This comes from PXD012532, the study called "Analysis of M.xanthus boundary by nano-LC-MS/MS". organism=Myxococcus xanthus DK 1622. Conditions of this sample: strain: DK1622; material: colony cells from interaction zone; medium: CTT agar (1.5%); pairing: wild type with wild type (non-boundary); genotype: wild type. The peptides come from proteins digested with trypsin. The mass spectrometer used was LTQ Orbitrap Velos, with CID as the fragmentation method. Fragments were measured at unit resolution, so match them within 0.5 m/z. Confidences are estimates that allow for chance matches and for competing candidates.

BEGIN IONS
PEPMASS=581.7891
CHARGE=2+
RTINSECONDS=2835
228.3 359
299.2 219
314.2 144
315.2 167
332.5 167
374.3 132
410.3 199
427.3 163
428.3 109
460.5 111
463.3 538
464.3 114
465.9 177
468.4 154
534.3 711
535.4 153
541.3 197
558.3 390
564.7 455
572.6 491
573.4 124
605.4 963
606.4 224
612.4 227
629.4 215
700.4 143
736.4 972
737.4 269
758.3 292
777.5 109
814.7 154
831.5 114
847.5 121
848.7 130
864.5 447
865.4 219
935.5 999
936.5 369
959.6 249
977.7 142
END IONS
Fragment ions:
463.3: y(4)
534.3: y(5)
605.4: y(6)
736.4: y(7)
864.5: y(8)
935.5: y(9)
468.4: y(9)^2+
228.3: b(2)
299.2: b(3)
427.3: b(4)
558.3: b(5)
629.4: b(6)
700.4: b(7)
831.5: b(8)
959.6: b(9)
314.2: y(3)-H2O
315.2: y(3)-NH3
410.3: b(4)-NH3
541.3: b(5)-NH3
612.4: b(6)-NH3
572.6: prec-H2O^2+
464.3: y(4) iso1
535.4: y(5) iso1
606.4: y(6) iso1
737.4: y(7) iso1
865.4: y(8) iso1
936.5: y(9) iso1
Top hit: LNAQMAAMQGK
Match confidence: 0.99
Lower-ranked matches: none
Molecular formula: C47H83N15O15S2; Precursor mass error: +0.2 ppm; Bonds covered: 8 of 10; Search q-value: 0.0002